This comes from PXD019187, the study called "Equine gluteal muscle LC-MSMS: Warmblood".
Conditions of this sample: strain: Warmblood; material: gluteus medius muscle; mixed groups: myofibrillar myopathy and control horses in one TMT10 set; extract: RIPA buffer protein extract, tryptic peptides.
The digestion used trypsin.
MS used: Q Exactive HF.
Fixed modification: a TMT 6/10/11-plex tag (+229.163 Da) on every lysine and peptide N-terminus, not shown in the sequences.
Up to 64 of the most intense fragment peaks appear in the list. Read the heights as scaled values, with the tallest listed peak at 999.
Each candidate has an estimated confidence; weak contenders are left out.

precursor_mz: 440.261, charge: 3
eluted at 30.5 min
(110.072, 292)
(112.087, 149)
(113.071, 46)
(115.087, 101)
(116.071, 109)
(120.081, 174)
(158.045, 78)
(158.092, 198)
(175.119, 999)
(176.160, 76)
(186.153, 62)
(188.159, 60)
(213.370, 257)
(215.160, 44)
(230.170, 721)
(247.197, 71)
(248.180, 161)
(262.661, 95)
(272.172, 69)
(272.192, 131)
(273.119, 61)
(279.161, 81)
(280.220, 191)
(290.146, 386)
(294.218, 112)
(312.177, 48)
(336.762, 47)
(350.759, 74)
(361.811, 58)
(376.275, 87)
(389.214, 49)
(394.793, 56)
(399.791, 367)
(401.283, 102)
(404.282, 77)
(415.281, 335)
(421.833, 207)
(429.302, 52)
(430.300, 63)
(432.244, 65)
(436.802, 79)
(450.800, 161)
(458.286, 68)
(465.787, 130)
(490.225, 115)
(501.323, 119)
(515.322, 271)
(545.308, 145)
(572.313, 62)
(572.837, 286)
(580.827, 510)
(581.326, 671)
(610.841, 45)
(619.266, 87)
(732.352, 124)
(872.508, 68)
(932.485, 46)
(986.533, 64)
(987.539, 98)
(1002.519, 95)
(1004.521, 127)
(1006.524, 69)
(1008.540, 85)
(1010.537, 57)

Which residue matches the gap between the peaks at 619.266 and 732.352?
That is a gap of 113.086, so it matches leucine or isoleucine (L/I) (residue mass 113.084).

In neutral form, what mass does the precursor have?
First m/z − 1.00728, then × 3: 1317.761 Da.

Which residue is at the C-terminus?
That is arginine (R).

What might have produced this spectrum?
1. KLEAEDR, probability 99%

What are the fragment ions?
y1: 175.119
y2: 290.146
y4: 490.225
y5: 619.266
y6: 732.352
b1^2+: 294.218
b2^2+: 350.759
b3^2+: 415.281
b4^2+: 450.800
b5^2+: 515.322
b6^2+: 572.837
y1-17: 158.092
y2-17: 273.119
R-17 immonium: 112.087
whole tag: 230.170